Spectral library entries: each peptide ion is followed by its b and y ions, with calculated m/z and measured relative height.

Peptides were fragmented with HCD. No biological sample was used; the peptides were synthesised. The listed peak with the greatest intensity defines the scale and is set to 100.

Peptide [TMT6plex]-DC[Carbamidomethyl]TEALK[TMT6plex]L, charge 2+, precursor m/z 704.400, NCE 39
345.1971 100 b1+
489.3598 67 y2+
505.2278 31 b2+
602.4438 26 y3+
606.2755 23 b3+
638.8522 24 b7++
673.4810 30 y4+
735.3181 77 b4+
802.5236 11 y5+
806.3552 74 b5+
903.5712 8 y6+
919.4393 37 b6+
1063.6019 12 y7+

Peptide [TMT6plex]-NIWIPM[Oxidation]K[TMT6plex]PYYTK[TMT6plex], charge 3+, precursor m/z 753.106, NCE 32
344.2131 43 b1+
376.2757 57 y1+
457.2972 57 b2+
477.3234 14 y2+
629.3840 14 y6++
643.3765 86 b3+
679.4070 43 b7++
751.4281 100 y8++
756.4606 100 b4+
807.9701 14 y9++
900.5028 100 y5+
901.0098 14 y10++

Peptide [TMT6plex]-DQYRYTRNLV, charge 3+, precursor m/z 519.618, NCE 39
118.0863 20 y1+
231.1703 9 y2+
345.1971 100 b1+
383.2163 3 y6++
396.7137 28 b4++
473.2557 74 b2+
478.2454 9 b5++
528.7692 23 b6++
542.7985 7 y8++
602.3621 23 y5+
606.8278 56 y9++
636.3190 22 b3+
765.4254 34 y6+

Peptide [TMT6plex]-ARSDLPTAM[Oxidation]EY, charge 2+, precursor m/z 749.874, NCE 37
182.0812 15 y1+
301.2073 3 b1+
311.1237 2 y2+
386.7294 14 b5++
435.2558 20 b6++
457.3084 6 b2+
458.1591 4 y3+
485.7796 48 b7++
521.2982 69 b8++
544.3405 3 b3+
594.8159 18 b9++
659.3674 100 b4+
727.2967 3 y6+
772.4515 27 b5+
840.3808 2 y7+
869.5042 2 b6+
970.5519 21 b7+
1041.5890 27 b8+
1188.6244 1 b9+

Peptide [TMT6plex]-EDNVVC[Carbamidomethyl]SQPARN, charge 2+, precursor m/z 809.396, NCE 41
289.1619 5 y2+
359.2128 35 b1+
457.2518 30 y4+
474.2397 100 b2+
585.3104 6 y5+
588.2827 78 b3+
672.3423 14 y6+
687.3511 92 b4+
743.3695 23 b11++
786.4195 66 b5+
832.3730 12 y7+
931.4414 15 y8+
946.4501 19 b6+
1030.5099 25 y9+
1033.4822 17 b7+
1144.5527 33 y10+
1161.5408 15 b8+
1259.5797 9 y11+

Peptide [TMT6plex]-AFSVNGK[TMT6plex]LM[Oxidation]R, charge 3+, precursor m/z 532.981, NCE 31
175.1190 71 y1+
301.2073 24 b1+
322.1544 2 y2+
425.2625 18 y5++
448.2757 12 b2+
482.2840 6 y6++
535.3077 31 b3+
575.3342 14 y8++
581.8528 57 b7++
634.3762 21 b4+
638.3949 100 b8++
648.8684 17 y9++
711.9126 47 b9++
748.4191 7 b5+
805.4406 3 b6+
849.5178 2 y5+

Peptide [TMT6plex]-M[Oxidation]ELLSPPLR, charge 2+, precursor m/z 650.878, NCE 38
175.1190 100 y1+
288.2030 3 y2+
377.2056 7 b1+
385.2558 5 y3+
482.3085 37 y4+
506.2482 10 b2+
569.3406 21 y5+
682.4246 13 y6+
732.4163 6 b4+
795.5087 16 y7+
819.4484 9 b5+
924.5513 14 y8+

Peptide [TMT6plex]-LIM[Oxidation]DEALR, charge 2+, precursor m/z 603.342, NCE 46
175.1190 100 y1+
288.2030 10 y2+
343.2543 61 b1+
359.2401 29 y3+
456.3383 33 b2+
488.2827 65 y4+
603.3097 8 y5+
718.4007 6 b4+
847.4433 3 b5+

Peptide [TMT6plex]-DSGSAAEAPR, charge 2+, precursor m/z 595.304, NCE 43
175.1190 29 y1+
272.1717 23 y2+
343.2088 39 y3+
345.1971 99 b1+
432.2292 8 b2+
543.2885 6 y5+
576.2827 12 b4+
614.3256 7 y6+
647.3198 39 b5+
718.3569 42 b6+
758.3792 8 y8+
845.4112 100 y9+
847.3995 43 b7+
918.4366 9 b8+